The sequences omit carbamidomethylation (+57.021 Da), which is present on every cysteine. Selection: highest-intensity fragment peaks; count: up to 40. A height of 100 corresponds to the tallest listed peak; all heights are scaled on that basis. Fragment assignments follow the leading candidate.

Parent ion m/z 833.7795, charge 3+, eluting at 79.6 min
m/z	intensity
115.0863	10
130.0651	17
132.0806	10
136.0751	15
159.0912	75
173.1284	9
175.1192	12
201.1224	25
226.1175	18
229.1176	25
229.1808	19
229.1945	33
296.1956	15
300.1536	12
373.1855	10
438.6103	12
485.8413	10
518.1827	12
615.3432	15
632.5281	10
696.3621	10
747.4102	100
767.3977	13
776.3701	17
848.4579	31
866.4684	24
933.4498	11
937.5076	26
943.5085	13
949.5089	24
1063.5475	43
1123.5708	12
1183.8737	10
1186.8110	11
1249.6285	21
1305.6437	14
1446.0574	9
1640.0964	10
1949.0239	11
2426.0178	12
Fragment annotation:
ion	m/z
imm Y	136.0751
imm W	159.0912
a2	173.1284
y1	175.1192
b2	201.1224
int. ID	229.1176
b3-18	296.1956
int. IDA	300.1536
y6	747.4102
b15-17^2	767.3977
y7	848.4579
y8	949.5089
y9	1063.5475
y10	1249.6285
Peptide matches:
#1 ISLPGGQKIDAVAWNTTPYQLAR | good
Modified residues: none | Calculated monoisotopic mass: 2498.3282 Da | Precursor mass error: -4.6 ppm | Share of listed intensity explained: 53% | Residues the ladder does not order: I1-S2, L3-A13, P18-A22

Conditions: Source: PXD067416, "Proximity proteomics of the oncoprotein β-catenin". The sample was sourced from Homo sapiens. Sample details: strain: HEK293T; material: cells, streptavidin pull-down of biotinylated proteins; treatment: biotin; dose: 500 µM biotin; time: 0.5 h biotin labelling; medium: DMEM with 10% fetal bovine serum. The protease used was trypsin. For these measurements the instrument was LTQ Orbitrap Velos and fragmentation was done by HCD.